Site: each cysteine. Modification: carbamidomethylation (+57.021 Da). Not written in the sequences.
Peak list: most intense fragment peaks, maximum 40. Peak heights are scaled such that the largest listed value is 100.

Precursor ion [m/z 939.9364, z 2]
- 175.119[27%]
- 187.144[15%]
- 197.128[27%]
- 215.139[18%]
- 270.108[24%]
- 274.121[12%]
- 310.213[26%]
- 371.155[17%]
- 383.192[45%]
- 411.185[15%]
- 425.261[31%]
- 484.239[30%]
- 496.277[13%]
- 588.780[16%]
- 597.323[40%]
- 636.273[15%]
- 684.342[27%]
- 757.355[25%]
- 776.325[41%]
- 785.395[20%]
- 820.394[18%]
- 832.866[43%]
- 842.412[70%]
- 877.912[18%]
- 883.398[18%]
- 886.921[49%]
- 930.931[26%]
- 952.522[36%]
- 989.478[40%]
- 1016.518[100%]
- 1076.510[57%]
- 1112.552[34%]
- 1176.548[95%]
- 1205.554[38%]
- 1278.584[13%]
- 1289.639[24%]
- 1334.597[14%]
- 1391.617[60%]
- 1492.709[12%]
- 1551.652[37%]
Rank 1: ITLCGEESFGTGSN[Deamidated]HIR
Reliability: strong
Alternatives: none found
Modified residues: deamidation on N14; Explained intensity: 50%; Backbone bonds with an ion: 13 of 16; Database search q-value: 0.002; Measured neutral mass: 1877.858 Da; Order not fixed by the main ion series: G12-N14, H15-I16
Identified fragments: 842.412 (y8), 1391.617 (y13), 1076.510 (y10), 832.866 (y15++), 776.325 (y14++), 989.478 (y9), 1205.554 (y11), 1551.652 (y14), 425.261 (y3), 684.342 (y6), 197.128 (b2-H2O), 175.119 (y1), 930.931 (precursor-H2O++), 310.213 (b3-H2O), 785.395 (y7), 215.139 (b2), 883.398 (y16++), 187.144 (a2), 1334.597 (y12), 274.121 (int. LC)

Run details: Sample details: organism: Synechococcus; treatment: cyanophage infection. Digestion was done with trypsin. Acquisition: HCD on Q Exactive.